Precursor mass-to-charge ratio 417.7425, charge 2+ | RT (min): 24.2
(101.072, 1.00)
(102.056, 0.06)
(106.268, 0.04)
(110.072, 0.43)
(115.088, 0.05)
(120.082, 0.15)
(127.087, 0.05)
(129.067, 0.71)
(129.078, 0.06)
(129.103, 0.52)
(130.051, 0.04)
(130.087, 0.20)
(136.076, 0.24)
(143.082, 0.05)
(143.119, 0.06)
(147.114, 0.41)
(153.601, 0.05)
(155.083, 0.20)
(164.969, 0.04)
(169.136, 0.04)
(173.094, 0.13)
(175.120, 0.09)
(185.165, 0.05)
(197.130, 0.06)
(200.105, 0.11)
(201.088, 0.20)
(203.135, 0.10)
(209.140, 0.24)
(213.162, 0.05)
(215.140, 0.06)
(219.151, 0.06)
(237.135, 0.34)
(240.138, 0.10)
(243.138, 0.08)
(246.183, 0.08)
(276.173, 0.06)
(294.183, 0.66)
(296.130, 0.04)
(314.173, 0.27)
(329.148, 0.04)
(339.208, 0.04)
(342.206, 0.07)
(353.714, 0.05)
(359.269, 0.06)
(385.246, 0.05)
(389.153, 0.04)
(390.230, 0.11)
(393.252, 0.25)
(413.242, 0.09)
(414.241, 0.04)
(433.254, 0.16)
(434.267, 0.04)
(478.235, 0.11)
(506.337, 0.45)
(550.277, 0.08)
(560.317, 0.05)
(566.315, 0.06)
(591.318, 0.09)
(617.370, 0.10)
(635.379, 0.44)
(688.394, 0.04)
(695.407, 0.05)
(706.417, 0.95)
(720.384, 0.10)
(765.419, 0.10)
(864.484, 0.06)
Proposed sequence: GAAELVFK (very high, 99%)
Modified residues: none
Explained intensity: 65%
Bond coverage: 6 of 7
Source protein: Diaminopimelate epimerase (dapF, A0A4P6I513)
Neutral mass: 833.470 Da
Residues whose order the peaks leave open: G1-A2
Peak labels: 101.072 is a2 | 706.417 is y6 | 129.067 is b2 | 294.183 is y2 | 129.103 is y1-H2O | 506.337 is y4 | 635.379 is y5 | 147.114 is y1 | 314.173 is int(AEL) | 393.252 is y3 | 130.087 is y1-NH3 | 201.088 is int(AE) | 120.082 is immonium F | 173.094 is int(AE-CO) | 200.105 is b3 | 617.370 is y5-H2O | 413.242 is int(AELV) | 342.206 is int(ELV) | 276.173 is y2-H2O | 102.056 is immonium E | 115.088 is int(AA-CO) | 185.165 is int(LV-CO) | 143.082 is int(AA) | 353.714 is y6 2+ | 213.162 is int(LV) | 329.148 is b4

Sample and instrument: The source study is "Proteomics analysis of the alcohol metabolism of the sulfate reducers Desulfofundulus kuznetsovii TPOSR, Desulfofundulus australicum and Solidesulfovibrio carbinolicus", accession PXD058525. Conditions of this sample: material: cells; genotype: wild type; treatment: electron donor: methanol; dose: 20 mM; medium: sulfate basal medium with cobalt and vitamin B12; time: mid-exponential phase. Digest: trypsin. Data were collected with HCD fragmentation on Orbitrap Exploris 480.